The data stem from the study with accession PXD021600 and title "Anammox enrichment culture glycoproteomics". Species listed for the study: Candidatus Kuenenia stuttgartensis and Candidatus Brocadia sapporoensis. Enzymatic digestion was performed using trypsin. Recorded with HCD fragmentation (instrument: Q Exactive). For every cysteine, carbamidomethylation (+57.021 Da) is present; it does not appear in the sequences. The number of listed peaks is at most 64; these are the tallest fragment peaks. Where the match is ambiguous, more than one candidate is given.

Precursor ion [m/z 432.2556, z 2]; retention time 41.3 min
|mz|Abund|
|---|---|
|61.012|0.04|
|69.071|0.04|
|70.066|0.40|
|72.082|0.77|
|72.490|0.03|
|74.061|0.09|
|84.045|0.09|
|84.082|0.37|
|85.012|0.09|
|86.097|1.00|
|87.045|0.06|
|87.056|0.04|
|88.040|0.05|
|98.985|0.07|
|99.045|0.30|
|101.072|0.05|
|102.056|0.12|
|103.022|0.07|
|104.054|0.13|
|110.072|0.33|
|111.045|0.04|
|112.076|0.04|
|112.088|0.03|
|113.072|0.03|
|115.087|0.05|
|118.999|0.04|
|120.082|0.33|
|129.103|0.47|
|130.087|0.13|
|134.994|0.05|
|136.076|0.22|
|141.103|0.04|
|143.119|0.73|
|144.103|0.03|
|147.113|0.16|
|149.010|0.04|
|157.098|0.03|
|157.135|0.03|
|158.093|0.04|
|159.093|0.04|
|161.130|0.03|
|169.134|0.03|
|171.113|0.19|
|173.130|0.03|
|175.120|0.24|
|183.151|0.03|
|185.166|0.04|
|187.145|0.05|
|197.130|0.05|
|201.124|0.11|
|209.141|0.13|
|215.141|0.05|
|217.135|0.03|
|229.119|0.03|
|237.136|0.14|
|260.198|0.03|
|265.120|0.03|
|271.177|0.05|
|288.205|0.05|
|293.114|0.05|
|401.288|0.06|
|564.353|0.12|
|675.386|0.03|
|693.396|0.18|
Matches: {"AVEYLIR": 0.99}
Modified residues: none
Formula: C40H66N10O11
Error: +6.2 ppm
Precursor neutral mass: 862.497 Da
Residues whose order the peaks leave open: A1-V2
Ions assigned: 72.082 -> imm. V, 84.045 -> imm. E-18, 86.097 -> imm. L/I, 102.056 -> imm. E, 112.088 -> imm. R-17, 136.076 -> imm. Y, 143.119 -> a2, 158.093 -> y1-17, 171.113 -> b2, 175.120 -> y1, 201.124 -> internal VE-28, 229.119 -> internal VE, 265.120 -> internal EY-28, 271.177 -> y2-17, 288.205 -> y2, 293.114 -> internal EY, 401.288 -> y3, 564.353 -> y4, 675.386 -> y5-18, 693.396 -> y5